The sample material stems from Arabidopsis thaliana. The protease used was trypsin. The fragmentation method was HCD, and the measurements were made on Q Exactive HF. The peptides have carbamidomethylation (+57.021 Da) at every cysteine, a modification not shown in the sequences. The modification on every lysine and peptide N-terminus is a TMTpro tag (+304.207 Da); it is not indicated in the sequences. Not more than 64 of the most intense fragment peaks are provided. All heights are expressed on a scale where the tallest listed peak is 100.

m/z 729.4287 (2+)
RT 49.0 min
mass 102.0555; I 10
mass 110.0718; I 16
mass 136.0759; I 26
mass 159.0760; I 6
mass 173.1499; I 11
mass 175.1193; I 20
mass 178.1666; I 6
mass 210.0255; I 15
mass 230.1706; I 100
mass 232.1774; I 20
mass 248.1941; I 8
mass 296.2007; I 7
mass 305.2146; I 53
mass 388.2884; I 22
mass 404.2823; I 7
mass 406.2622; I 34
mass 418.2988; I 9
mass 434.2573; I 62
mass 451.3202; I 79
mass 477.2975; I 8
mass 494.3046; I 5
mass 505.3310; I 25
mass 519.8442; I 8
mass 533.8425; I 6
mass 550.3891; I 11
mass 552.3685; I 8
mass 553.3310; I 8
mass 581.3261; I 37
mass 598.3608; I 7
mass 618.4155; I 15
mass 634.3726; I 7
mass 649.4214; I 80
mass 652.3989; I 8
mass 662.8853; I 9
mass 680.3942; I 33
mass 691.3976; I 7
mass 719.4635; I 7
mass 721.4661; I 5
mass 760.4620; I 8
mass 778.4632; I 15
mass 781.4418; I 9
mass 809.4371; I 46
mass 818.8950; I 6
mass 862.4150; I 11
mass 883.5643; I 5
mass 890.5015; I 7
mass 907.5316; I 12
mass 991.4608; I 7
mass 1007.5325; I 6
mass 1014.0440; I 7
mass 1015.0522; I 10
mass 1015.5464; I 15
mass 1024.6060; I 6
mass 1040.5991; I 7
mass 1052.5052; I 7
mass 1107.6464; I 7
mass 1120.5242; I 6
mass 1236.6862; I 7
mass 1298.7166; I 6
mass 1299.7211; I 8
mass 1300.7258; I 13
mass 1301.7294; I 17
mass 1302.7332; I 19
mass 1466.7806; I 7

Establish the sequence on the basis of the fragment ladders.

Charge 2+ and m/z 729.4287 put the neutral mass of the precursor at 1456.843 Da.

y series | from C-terminus | start H2O + H+ (19.018):
y1 451.3202: +432.3024 = K(+304.21)
y2 552.3685: +101.0483 = T
y3 649.4214: +97.0529 = P
y4 778.4632: +129.0418 = E
y6 1024.6060: +246.1428 = a mass that would fit F + V
How far from the last y ion to MH+? 433.24 = E with the terminal +304.21

b ladder as read from the N-terminus, with a proton (1.007) as the base:
b1 434.2573: +433.2500 = E with the terminal +304.21
b2 581.3261: +147.0688 = F
b3 680.3942: +99.0681 = V
b4 809.4371: +129.0429 = E
b6 1007.5325: +198.0954 = a mass that would fit P + T
From the end of the b ladder to the whole peptide (MH+, less water): 432.31 = K(+304.21)

So the match is EFVEPTK, and its mass works out to 1456.842 Da.

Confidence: firm
Annotated peaks:
- y1, 451.3202
- y2, 552.3685
- y3, 649.4214
- y4, 778.4632
- y6, 1024.6060
- b1, 434.2573
- b2, 581.3261
- b3, 680.3942
- b4, 809.4371
- b6, 1007.5325
- a1, 406.2622
- a2, 553.3310
- a3, 652.3989
- a4, 781.4418
- imm. E, 102.0555
- tag ion, 305.2146